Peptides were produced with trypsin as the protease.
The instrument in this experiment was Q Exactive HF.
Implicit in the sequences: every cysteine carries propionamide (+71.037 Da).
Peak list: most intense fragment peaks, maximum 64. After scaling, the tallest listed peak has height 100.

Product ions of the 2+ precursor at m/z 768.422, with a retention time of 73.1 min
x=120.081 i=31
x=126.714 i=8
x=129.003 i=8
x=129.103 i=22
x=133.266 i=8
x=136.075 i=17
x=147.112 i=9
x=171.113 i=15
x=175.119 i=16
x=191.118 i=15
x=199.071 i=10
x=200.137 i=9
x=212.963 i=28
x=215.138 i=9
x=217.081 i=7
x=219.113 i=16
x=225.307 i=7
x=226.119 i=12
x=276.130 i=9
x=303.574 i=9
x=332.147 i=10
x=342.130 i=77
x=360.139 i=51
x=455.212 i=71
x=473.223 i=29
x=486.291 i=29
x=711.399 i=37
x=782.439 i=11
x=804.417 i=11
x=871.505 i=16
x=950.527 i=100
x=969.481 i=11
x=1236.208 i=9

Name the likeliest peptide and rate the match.
(ac)-TDTLLPAAPQPLEK
Probability: 0.99
Close rivals: none found

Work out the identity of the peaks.
m/z 147.11: y1
m/z 486.29: y4
m/z 711.40: y6
m/z 782.44: y7
m/z 950.53: y9
m/z 360.14: b3
m/z 473.22: b4
m/z 129.10: y1-H2O
m/z 342.13: b3-H2O
m/z 455.21: b4-H2O
m/z 332.15: a3
m/z 199.07: internal DT-H2O
m/z 215.14: internal TL
m/z 217.08: internal DT
m/z 226.12: internal PQ

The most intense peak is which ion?
What appears at m/z 950.527 is y9, namely the last 9 residues (PAAPQPLEK), charge 1+.

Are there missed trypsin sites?
None.